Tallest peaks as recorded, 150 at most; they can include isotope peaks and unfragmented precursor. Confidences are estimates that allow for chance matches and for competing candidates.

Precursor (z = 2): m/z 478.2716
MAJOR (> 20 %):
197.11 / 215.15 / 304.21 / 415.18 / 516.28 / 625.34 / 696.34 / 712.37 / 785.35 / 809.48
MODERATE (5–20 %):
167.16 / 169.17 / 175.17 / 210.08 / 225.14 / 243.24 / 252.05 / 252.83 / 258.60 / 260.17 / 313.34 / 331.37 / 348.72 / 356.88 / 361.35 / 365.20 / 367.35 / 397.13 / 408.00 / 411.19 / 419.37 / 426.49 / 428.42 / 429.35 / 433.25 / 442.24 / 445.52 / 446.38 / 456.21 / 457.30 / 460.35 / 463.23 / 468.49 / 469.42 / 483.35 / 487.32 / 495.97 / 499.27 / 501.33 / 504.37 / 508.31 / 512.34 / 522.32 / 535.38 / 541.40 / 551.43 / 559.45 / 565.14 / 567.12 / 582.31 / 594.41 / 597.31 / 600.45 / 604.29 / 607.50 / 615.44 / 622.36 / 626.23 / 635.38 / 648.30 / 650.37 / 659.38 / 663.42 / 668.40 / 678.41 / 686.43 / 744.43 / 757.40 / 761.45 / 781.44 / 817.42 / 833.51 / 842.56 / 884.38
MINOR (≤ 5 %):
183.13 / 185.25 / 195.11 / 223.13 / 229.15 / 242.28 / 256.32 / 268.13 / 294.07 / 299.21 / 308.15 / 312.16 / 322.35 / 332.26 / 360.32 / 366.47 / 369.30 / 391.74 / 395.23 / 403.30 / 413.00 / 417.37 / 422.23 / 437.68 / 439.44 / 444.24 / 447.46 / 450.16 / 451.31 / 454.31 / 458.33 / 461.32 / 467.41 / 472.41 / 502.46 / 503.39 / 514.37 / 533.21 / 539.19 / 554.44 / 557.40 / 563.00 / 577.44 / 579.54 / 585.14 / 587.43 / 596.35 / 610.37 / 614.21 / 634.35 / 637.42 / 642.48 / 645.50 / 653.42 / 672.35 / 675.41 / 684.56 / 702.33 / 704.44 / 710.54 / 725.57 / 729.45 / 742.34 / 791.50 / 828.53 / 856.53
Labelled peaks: 260.17 [y2]; 541.40 [y5]; 704.44 [y6]; 761.45 [y7]; 415.18 [b3]; 625.34 [b5]; 696.34 [b6]; 348.72 [b6^2]; 809.48 [b7]; 243.24 [y2-NH3]; 397.13 [b3-H2O]; 167.16 [a1]; 597.31 [a5]; 781.44 [a7]; 313.34 [b5^2 or y3-H2O]; 469.42 [p-H2O^2]; 626.23 [b5 iso1]
What it could be:
* H[Carbamidomethyl]GYPIAIK [0.70]
* [Carbamidomethyl]-HGYPIAIK [0.15]

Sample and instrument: Sample details: run type: fraction series; organism: Candidatus Nanohaloarchaeum antarcticus with Halorubrum lacusprofundi (enrichment co-culture); material: cells (whole cell protein extract); extract: SDS-PAGE gel slice, in-gel trypsin digest; fraction: gel slice 95-175 kDa. Proteolytic enzyme: trypsin. The instrument was Orbitrap Fusion Lumos. The fragment scans are low resolution (about ±0.5 m/z).